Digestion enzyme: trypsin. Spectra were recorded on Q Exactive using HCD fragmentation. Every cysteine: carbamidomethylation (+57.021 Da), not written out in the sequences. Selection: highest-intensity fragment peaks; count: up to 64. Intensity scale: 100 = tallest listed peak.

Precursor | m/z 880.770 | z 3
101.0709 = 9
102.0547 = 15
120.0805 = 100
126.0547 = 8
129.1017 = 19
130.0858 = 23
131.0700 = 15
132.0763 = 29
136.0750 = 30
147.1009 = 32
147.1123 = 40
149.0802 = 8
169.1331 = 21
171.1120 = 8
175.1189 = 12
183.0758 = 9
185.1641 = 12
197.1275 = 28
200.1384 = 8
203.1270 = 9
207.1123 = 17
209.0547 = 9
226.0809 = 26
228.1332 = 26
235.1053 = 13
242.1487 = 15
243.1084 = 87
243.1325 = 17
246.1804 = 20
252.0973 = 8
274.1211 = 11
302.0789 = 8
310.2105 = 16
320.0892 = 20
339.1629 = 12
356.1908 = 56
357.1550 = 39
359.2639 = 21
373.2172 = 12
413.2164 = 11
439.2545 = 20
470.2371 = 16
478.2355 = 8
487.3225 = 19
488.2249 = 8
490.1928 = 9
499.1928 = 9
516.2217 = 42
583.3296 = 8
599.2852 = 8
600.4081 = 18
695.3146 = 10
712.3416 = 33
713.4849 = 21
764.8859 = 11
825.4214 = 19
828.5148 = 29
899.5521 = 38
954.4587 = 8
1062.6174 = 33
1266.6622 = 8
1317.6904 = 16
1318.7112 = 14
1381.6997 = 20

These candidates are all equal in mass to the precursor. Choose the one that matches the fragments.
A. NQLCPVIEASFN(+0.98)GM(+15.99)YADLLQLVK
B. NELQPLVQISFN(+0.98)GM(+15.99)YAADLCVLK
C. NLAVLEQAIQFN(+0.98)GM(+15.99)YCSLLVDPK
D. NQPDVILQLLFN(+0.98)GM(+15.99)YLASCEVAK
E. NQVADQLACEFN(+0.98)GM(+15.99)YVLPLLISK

A

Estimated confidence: 99%
Fragment matches:
120.08	imm F
243.11	b2
356.19	b3
516.22	b4
147.11	y1
357.16	internal CPV
899.55	y8
712.34	b6
1062.62	y9
136.08	imm Y
828.51	y7
197.13	internal PV
226.08	b2-NH3
130.09	y1-NH3
713.48	y6
359.26	y3
169.13	internal PV-CO
439.25	internal PVIE
320.09	internal N(+0.98)GM(+15.99)
246.18	y2
1381.70	y12
487.32	y4
825.42	b7
129.10	y1-H2O
600.41	y5
207.11	internal SF-CO
243.13	internal IE
310.21	internal PVI
242.15	internal QL
102.05	imm E
235.11	internal SF
339.16	b3-NH3
274.12	internal LC
764.89	y13^2
695.31	b6-NH3
101.07	imm Q
499.19	b4-NH3
954.46	b8
488.22	a4
1266.66	y11